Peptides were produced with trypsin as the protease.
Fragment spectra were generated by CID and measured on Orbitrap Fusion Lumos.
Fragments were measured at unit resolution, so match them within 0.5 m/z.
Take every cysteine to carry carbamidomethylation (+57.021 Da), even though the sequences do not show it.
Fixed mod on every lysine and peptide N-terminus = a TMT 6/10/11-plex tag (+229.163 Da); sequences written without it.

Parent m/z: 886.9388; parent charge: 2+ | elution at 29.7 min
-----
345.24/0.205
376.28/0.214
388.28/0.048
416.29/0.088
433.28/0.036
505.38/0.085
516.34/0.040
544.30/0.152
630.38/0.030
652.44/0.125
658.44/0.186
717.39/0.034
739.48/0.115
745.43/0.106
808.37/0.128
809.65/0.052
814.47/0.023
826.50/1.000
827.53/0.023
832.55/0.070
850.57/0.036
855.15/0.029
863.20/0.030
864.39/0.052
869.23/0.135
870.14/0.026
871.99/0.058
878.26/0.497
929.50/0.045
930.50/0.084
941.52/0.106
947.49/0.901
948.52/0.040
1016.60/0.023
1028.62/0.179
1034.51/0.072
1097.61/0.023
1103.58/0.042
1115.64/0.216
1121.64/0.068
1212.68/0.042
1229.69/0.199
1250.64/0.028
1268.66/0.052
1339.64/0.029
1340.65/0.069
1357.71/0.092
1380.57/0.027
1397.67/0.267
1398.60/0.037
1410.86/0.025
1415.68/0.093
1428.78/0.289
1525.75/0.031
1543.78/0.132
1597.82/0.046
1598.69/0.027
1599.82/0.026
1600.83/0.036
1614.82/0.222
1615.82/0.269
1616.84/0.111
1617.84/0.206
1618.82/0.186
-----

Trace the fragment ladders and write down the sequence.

Precursor record: m/z 886.9388 | charge 2+ | neutral mass 1771.863 Da.

Start at 19.018 (water plus a proton) and follow the y series from the C-terminus:
y1 376.28: +357.26 = K(+229.16)
y2 505.38: +129.10 = E
y3 652.44: +147.06 = F
y4 739.48: +87.04 = S
y5 826.50: +87.02 = S
y6 941.52: +115.02 = D
y7 1028.62: +87.10 = S
y8 1115.64: +87.02 = S
y9 1229.69: +114.05 = N
y10 1357.71: +128.02 = Q
y11 1428.78: +71.07 = A
Remaining mass between the last y ion and MH+: 344.09 = D with the terminal +229.16

b ions: N-terminus first, starting mass one proton (1.007):
b1 345.24: +344.23 = D with the terminal +229.16
b2 416.29: +71.05 = A
b3 544.30: +128.01 = Q
b4 658.44: +114.14 = N
b5 745.43: +86.99 = S
b6 832.55: +87.12 = S
b7 947.49: +114.94 = D
b8 1034.51: +87.02 = S
b9 1121.64: +87.13 = S
b10 1268.66: +147.02 = F
b11 1397.67: +129.01 = E
Taking water and the last b ion from MH+ leaves 357.19 = K(+229.16)

Answer: the peptide is DAQNSSDSSFEK, with calculated mass 1771.863 Da.

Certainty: firm
Peak annotations: 376.28 -> y1 +K; 505.38 -> y2 +E; 652.44 -> y3 +F; 739.48 -> y4 +S; 826.50 -> y5 +S; 941.52 -> y6 +D; 1028.62 -> y7 +S; 1115.64 -> y8 +S; 1229.69 -> y9 +N; 1357.71 -> y10 +Q; 1428.78 -> y11 +A; 345.24 -> b1 +D; 416.29 -> b2 +A; 544.30 -> b3 +Q; 658.44 -> b4 +N; 745.43 -> b5 +S; 832.55 -> b6 +S; 947.49 -> b7 +D; 1034.51 -> b8 +S; 1121.64 -> b9 +S; 1268.66 -> b10 +F; 1397.67 -> b11 +E; 1097.61 -> y8-H2O; 1212.68 -> y9-NH3; 1339.64 -> y10-H2O; 1340.65 -> y10-NH3; 1410.86 -> y11-H2O; 814.47 -> b6-H2O; 929.50 -> b7-H2O; 930.50 -> b7-NH3; 1016.60 -> b8-H2O; 1103.58 -> b9-H2O; 1250.64 -> b10-H2O; 1380.57 -> b11-NH3; 388.28 -> a2; 516.34 -> a3; 630.38 -> a4; 717.39 -> a5; 878.26 -> precursor-H2O 2+; 827.53 -> y5 isotope; 948.52 -> b7 isotope; 1398.60 -> b11 isotope